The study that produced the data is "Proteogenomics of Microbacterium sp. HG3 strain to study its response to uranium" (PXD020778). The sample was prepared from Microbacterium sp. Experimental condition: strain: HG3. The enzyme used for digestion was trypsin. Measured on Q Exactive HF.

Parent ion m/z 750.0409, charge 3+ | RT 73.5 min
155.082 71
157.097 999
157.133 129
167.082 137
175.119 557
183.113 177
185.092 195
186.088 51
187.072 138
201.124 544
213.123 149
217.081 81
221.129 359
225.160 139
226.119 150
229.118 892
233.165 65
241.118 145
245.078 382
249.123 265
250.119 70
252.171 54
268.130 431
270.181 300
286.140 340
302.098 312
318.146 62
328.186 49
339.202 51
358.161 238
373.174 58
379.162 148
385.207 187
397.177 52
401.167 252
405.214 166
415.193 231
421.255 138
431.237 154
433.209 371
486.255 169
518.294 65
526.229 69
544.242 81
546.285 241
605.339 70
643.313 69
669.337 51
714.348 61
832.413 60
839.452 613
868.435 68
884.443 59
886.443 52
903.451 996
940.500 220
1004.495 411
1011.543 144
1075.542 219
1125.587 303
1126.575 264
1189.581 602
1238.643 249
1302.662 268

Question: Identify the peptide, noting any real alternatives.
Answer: GVLDEPSTFINATPHM(ox)TFVR
Conf.: 0.99

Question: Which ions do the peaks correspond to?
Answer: b2 (157.097) | y1 (175.119) | b3-H2O (252.171) | internal-PST-H2O (268.130) | b3 (270.181) | internal-PST (286.140) | internal-VLD (328.186) | internal-LDE (358.161) | b4 (385.207) | y3 (421.255) | internal-PSTF (433.209) | y5-CH4SO (605.339) | y11-NH3++ (643.313) | y5 (669.337) | y7-CH4SO (839.452) | y7 (903.451) | y8-CH4SO (940.500) | y8 (1004.495) | y9-CH4SO (1011.543) | y9 (1075.542) | y10-CH4SO (1125.587) | y10 (1189.581) | y11 (1302.662)

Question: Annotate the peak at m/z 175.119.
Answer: The peak at m/z 175.119 comes from y1, that is, the last residue (R), charge 1+.

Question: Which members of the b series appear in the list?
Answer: b2, b3 and b4.

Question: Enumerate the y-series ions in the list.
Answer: y1, y3, y5, y7, y8, y9, y10 and y11.

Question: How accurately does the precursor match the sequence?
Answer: The calculated m/z comes out at 750.0404, for an error of +0.7 ppm.